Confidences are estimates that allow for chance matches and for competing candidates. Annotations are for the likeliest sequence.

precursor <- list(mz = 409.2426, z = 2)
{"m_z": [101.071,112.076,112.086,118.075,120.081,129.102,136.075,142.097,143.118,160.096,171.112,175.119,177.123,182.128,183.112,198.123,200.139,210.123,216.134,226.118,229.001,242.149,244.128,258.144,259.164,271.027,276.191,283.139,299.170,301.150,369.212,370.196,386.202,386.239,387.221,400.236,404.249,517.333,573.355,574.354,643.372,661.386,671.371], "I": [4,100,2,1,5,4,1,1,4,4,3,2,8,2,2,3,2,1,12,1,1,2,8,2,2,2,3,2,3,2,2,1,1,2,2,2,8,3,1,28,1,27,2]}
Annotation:
y(1)-H2O 129.102
a(2) 216.134
b(2)-H2O 226.118
b(2) 244.128
int. VTG 258.144
b(3)-H2O 283.139
b(3) 301.150
y(4)-H2O 386.239
y(4)-NH3 387.221
prec-H2O++ 400.236
y(4) 404.249
y(5) 517.333
y(6) 574.354
a(7) 643.372
b(7) 671.371
Proposed peptide: KDGIVTGK (0.95)
PTMs: none; Monoisotopic mass: 816.4705 Da; Error: +0.2 ppm; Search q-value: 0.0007; Protein match: Elongation factor 1-alpha (Bm5196, A0A0K0JHW8); Organism: Brugia malayi; Observed mass: 816.471 Da; Residues the ladder does not order: K1-D2, V5-G7

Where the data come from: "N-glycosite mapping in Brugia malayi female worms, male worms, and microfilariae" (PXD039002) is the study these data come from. Organism of origin: Brugia malayi. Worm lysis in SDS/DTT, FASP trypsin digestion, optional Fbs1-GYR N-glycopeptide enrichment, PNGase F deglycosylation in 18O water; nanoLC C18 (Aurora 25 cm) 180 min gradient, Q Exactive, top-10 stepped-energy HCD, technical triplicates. Conditions of this sample: material: whole worms; time: adult female; treatment: PNGase F deglycosylation in 18O water; extract: total tryptic peptides (no enrichment). Protease for the digest: trypsin. Instrument: Q Exactive (fragmentation by HCD).